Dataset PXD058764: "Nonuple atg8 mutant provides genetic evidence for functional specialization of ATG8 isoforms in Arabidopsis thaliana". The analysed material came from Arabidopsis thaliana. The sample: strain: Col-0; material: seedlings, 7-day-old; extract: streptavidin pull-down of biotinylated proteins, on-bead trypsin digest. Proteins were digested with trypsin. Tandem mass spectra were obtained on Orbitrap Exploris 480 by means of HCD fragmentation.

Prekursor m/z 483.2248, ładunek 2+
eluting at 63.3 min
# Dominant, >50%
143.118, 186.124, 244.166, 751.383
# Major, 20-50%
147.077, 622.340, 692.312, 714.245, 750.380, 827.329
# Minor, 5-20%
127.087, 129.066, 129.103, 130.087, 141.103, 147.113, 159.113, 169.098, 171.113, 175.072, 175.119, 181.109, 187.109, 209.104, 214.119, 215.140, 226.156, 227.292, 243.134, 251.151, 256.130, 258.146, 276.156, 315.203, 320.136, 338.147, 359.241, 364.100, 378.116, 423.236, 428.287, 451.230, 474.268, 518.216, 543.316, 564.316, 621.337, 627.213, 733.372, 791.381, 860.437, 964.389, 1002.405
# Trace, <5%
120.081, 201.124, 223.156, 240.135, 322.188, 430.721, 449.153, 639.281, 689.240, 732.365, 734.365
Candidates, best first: {"SSVC[Methylthio]DIAPK": "99%"}
Chemical formula: C39H68N10O14S2
Precursor mass error: -0.8 ppm
Bonds covered: 7 of 8
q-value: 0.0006
Precursor neutral mass: 964.435 Da
Stretches of unproven order: none
Ions assigned: y1-H2O = 129.10 | y1-NH3 = 130.09 | a2 = 147.08 | y1 = 147.11 | b2 = 175.07 | y2-H2O = 226.16 | y2 = 244.17 | b3-H2O = 256.13 | y3 = 315.20 | y6-NH3 2+ = 338.15 | int. VC[Methylthio]D = 364.10 | int. C[Methylthio]DI = 378.12 | y4 = 428.29 | int. C[Methylthio]DIA = 449.15 | y5 = 543.32 | y6 = 692.31 | y7 = 791.38